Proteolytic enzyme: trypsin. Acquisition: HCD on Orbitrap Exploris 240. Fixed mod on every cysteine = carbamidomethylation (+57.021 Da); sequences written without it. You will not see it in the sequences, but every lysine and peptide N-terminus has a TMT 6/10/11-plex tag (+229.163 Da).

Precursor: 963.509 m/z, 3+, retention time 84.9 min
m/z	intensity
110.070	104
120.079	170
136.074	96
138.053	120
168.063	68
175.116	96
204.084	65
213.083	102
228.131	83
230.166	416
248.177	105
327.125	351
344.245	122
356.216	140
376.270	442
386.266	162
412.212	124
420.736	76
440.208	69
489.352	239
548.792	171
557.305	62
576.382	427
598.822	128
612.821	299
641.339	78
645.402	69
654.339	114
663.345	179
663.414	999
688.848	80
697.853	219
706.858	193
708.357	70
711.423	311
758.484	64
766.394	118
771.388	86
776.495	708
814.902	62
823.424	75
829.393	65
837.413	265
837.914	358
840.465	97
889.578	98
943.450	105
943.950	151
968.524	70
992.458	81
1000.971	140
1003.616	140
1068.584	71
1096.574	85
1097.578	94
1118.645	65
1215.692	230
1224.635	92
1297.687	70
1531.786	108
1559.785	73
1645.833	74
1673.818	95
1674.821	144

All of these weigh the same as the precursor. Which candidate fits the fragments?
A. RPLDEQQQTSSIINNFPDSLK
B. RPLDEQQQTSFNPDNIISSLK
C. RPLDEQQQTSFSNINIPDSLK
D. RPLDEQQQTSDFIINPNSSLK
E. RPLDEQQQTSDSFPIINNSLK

B (RPLDEQQQTSFNPDNIISSLK). The matched b and y ions number 15 for A, 25 for B, 16 for C, 18 for D and 15 for E.

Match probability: 99%
Matched peaks: y4 = 663.41, y5 = 776.50, y1 = 376.27, y3 = 576.38, tag ion = 230.17, b12 2+ iso1 = 837.91, int. NPD = 327.13, b4 = 711.42, b8 2+ = 612.82, b12 2+ = 837.41, y2 = 489.35, y9 = 1215.69, b10-H2O 2+ = 697.85, b10 2+ = 706.86, b9 2+ = 663.35, b7 2+ = 548.79, immonium F = 120.08, b1 = 386.27, b14 2+ iso1 = 943.95, b12 iso1 = 1674.82, b4 2+ = 356.22, y7 = 1003.62, b9-H2O 2+ = 654.34, a11 = 1531.79, b14 2+ = 943.45, int. PD = 213.08, y6 = 889.58, b5 = 840.47, b12 = 1673.82, b7 iso1 = 1097.58, b8 = 1224.64, b11-H2O 2+ = 771.39, b7 = 1096.57, int. NI = 228.13, b5 2+ = 420.74, a12 = 1645.83, b11 = 1559.79, a7 = 1068.58, b6 = 968.52, y4-H2O = 645.40, int. PDNI = 440.21, y8 = 1118.65, y5-H2O = 758.48